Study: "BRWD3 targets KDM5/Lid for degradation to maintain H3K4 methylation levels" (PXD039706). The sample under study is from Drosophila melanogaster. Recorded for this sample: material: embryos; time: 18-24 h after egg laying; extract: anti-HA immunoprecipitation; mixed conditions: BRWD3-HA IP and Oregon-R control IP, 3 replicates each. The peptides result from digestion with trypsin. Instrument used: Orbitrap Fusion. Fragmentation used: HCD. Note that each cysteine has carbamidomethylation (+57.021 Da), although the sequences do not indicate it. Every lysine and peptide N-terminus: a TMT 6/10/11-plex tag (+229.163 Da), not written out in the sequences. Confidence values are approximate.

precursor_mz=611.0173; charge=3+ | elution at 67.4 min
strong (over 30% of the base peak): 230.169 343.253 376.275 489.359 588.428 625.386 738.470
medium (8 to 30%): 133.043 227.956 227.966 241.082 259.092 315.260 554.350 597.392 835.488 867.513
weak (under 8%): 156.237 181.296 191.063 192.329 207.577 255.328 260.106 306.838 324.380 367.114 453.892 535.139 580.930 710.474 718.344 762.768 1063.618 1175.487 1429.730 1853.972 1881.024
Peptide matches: {"IPGGAIEESCVLK": "secure"}
Mods: only the fixed ones | Chemical formula: C75[13C]8H141N17[15N]2O24S | Precursor mass error: -1.4 ppm | Cleavages seen: 9 of 12 | From protein: T-complex protein 1 subunit gamma (CCT3, P48605) | Organism: Drosophila melanogaster | Observed mass: 1830.030 Da
Assigned peaks:
133.04 → immonium C(cam)
230.17 → cleaved tag
241.08 → internal-EE-H2O
259.09 → internal-EE
260.11 → internal-CV
315.26 → a1
343.25 → b1
376.28 → y1
489.36 → y2
554.35 → b4
588.43 → y3
597.39 → a5
625.39 → b5
710.47 → a6
738.47 → b6
835.49 → y5
867.51 → b7